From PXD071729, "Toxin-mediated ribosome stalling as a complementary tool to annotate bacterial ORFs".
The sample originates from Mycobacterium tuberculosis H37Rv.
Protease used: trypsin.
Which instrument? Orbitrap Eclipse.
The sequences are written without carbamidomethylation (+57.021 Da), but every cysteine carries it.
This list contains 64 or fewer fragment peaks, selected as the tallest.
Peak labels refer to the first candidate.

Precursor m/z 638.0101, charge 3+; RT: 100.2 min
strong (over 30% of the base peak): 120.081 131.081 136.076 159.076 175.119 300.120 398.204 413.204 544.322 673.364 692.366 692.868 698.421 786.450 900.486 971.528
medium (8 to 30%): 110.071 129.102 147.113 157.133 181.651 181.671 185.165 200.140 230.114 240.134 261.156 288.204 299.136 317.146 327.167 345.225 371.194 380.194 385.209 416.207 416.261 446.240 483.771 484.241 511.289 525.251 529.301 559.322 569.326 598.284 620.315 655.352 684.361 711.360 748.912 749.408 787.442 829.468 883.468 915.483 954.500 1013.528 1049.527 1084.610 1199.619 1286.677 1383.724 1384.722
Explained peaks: 175.119 y1, 288.204 y2, 345.225 y3, 416.261 y4, 544.322 y5, 673.364 y6, 786.450 y7, 900.486 y8, 971.528 y9, 1084.610 y10, 1286.677 y12, 1383.724 y13, 692.366 y13++, 748.912 y14++, 159.076 b2, 230.114 b3, 317.146 b4, 529.301 b6, 655.352 y6-H2O, 883.468 y8-NH3, 954.500 y9-NH3, 299.136 b4-H2O, 398.204 b5-H2O, 511.289 b6-H2O, 131.081 a2, 300.120 PSD internal, 371.194 LEQ internal, 413.204 LPSD internal, 484.241 PSDLA internal, 598.284 PSDLAN internal, 692.868 y13++ isotope, 749.408 y14++ isotope, 1384.722 y13 isotope
Best hit: SAASVLPSDLANLEQAGLR (confidence 0.99)
Modified residues: none | Molecular formula: C81H138N24O29 | Monoisotopic mass: 1911.0062 Da | Bond coverage: 16 of 18 | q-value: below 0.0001 | Observed mass: 1911.008 Da | Residues the ladder does not order: S1-A2, S8-D9